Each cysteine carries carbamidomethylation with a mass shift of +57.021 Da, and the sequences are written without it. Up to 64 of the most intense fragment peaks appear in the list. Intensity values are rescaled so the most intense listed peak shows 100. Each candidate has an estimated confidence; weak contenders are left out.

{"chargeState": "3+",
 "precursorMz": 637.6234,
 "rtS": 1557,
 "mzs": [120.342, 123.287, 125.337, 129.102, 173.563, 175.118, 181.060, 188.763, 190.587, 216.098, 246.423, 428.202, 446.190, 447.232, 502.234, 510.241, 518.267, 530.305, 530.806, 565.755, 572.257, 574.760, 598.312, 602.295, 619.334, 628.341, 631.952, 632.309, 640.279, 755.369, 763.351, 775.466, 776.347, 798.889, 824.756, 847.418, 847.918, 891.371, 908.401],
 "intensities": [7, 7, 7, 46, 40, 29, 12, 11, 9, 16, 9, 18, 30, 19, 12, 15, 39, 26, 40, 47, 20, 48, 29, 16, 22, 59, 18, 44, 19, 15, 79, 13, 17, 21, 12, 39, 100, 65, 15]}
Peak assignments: y(1) (175.118) | y(4) (447.232) | y(5) (518.267) | y(6) (632.309) | y(7) (763.351) | b(4) (572.257) | b(6) (776.347) | b(7) (891.371) | b(7) 2+ (446.190) | b(8) 2+ (510.241) | b(9) 2+ (574.760) | b(10) 2+ (640.279) | y(9)-NH3 2+ (502.234) | b(9)-H2O 2+ (565.755) | precursor-NH3 3+ (631.952)
Leading candidate: HRYDGFDKEMNANASR (very strong)
Formula: C79H119N27O27S
Monoisotopic mass: 1909.8489 Da
Error: -0.3 ppm
Matched intensity: 46%
Cleavages seen: 9 of 15
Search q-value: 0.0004
Neutral mass: 1909.848 Da

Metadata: Digested with trypsin. The instrument was Orbitrap Fusion.